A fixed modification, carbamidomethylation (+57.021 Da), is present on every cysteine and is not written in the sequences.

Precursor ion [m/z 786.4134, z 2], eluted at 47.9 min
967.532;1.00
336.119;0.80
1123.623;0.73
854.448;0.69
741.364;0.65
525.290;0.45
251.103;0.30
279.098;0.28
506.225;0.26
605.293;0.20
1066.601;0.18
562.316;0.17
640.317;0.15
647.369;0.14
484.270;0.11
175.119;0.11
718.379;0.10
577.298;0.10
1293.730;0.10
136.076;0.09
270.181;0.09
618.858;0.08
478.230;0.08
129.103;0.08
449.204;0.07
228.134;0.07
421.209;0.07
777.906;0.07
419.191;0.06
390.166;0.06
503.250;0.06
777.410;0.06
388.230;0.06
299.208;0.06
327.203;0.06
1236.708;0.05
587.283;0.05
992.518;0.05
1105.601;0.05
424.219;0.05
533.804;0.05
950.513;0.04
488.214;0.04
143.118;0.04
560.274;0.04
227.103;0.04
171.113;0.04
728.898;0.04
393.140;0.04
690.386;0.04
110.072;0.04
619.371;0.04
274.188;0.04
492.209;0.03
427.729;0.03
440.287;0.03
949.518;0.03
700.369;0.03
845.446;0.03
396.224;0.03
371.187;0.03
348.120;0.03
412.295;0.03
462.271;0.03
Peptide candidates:
- DYGLGVLITDHNVR [0.99]
Modifications: none; Elemental formula: C69H110N20O22; Precursor mass error: +1.2 ppm; Intensity explained: 90%; Bonds covered: 13 of 13; Observed mass: 1570.812 Da
Explained peaks:
immonium H 110.07
immonium Y 136.08
int GL-CO 143.12
int GL 171.11
y(1) 175.12
int GLG 228.13
a(2) 251.10
int LGV 270.18
y(2) 274.19
b(2) 279.10
int GLGV 327.20
b(3) 336.12
y(3) 388.23
a(4) 421.21
y(7)++ 427.73
b(4) 449.20
a(5) 478.23
y(8)++ 484.27
b(5)-H2O 488.21
b(5) 506.23
y(4) 525.29
y(9)++ 533.80
y(10)++ 562.32
a(6) 577.30
b(6)-H2O 587.28
b(6) 605.29
y(11)++ 618.86
y(5) 640.32
y(12)++ 647.37
a(7) 690.39
b(7)-H2O 700.37
b(7) 718.38
y(13)++ 728.90
y(6) 741.36
p-H2O++ 777.41
p-NH3++ 777.91
y(7) 854.45
y(8)-H2O 949.52
y(8)-NH3 950.51
y(8) 967.53
y(9) 1066.60
y(10) 1123.62
y(11) 1236.71
y(12) 1293.73

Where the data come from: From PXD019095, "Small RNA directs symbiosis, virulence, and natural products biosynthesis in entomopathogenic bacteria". Derived from Photorhabdus laumondii. Enzyme used for proteolysis: trypsin. Mass spectrometer used: Q Exactive.